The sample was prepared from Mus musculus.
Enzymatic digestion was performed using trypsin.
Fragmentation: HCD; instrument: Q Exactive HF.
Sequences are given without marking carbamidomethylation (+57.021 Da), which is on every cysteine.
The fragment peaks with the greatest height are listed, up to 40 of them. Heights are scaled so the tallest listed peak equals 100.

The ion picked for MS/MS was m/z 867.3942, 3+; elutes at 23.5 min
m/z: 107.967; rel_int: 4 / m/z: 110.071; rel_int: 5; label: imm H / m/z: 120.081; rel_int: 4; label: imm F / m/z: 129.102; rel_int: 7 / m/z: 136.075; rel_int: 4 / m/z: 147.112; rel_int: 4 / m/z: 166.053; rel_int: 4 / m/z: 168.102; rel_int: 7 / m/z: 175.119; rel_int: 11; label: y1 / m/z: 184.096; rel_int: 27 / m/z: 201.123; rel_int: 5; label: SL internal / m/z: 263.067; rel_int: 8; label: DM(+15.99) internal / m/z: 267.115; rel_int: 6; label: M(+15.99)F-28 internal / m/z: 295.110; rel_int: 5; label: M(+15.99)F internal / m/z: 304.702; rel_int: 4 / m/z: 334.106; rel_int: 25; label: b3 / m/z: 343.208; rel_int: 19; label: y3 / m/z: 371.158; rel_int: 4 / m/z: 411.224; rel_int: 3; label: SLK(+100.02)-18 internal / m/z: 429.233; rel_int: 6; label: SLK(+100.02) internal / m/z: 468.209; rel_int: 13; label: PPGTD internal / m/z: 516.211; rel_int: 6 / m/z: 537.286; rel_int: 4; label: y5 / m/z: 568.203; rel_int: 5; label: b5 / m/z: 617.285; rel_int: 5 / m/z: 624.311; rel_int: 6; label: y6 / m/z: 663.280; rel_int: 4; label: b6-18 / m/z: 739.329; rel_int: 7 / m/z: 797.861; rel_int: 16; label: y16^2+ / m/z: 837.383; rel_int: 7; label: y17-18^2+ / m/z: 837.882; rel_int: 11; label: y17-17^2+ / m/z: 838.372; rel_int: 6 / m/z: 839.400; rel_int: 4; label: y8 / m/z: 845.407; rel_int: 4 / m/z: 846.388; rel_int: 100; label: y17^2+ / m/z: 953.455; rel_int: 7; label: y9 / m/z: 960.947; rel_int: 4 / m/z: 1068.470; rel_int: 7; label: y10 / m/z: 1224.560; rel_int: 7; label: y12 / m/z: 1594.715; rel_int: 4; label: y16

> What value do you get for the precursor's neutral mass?
It is 2599.161 Da, since (m/z − 1.00728) × 3 gives that value.

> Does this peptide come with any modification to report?
Yes, it bears oxidation on M3 and succinylation on K7.

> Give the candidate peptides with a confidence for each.
ADM(+15.99)FSLK(+100.02)PPGTDGVDNSQSGHPAR
Estimated confidence: 0.99